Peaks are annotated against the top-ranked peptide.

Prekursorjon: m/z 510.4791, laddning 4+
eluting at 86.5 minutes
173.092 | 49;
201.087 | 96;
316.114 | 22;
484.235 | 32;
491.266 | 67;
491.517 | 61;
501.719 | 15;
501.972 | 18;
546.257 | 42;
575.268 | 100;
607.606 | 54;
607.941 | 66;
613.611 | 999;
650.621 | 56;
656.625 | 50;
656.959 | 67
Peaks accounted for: 484.235 (y_12+++), 546.257 (y_14+++), 575.268 (y_15+++), 613.611 (y_16+++), 656.625 (y_17+++), 201.087 (b_2), 316.114 (b_3), 173.092 (a_2), 656.959 (y_17+++ isotope)
Possible sequences:
1. AEDSGEYHCVYHFVSAPK | 0.50
Neutral mass: 2037.887 Da

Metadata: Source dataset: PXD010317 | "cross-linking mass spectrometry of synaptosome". Organism of origin: Mus musculus. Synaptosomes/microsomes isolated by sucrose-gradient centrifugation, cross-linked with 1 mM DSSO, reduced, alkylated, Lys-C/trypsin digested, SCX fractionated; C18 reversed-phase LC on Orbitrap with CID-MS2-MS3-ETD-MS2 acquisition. The digestion used trypsin. The measurements used LTQ Orbitrap Elite as the mass spectrometer and CID for fragmentation.